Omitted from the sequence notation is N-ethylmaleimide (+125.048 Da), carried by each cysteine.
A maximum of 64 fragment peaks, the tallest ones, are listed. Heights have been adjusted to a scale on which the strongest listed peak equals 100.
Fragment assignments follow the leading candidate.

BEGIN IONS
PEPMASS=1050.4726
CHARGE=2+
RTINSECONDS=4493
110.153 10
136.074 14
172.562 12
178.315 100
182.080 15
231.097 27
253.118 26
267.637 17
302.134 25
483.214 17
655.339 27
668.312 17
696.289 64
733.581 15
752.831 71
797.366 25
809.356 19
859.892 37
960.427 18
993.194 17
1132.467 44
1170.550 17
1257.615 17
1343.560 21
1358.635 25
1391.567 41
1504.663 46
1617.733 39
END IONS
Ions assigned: 182.080 y1 +Y; 253.118 y2 +A; 483.214 y4 +TE; 668.312 b6; 797.366 b7 +E; 960.427 b8 +Y; 1132.467 b10 +GD; 1391.567 b12 +MQ; 696.289 b12 2+; 1504.663 b13 +L; 752.831 b13 2+; 1617.733 b14 +I; 859.892 b15 2+ +T; 231.097 int. TE; 302.134 int. TEA; 136.074 imm(Y)
Rank 1: M[Oxidation]VHNGIEYGDMQLITEAY - 0.55 or MVH[Oxidation]NGIEYGDMQLITEAY - 0.45
Precursor neutral mass: 2098.931 Da

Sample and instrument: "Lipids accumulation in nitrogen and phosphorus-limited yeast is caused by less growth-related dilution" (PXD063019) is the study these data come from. Organisms in this study: Yarrowia lipolytica and Rhodotorula toruloides. Sample conditions: strain: IFO0880; material: cells; method: label-free data-dependent acquisition, Orbitrap Fusion Lumos. Peptides were produced with trypsin as the protease. Tandem mass spectra were obtained by HCD.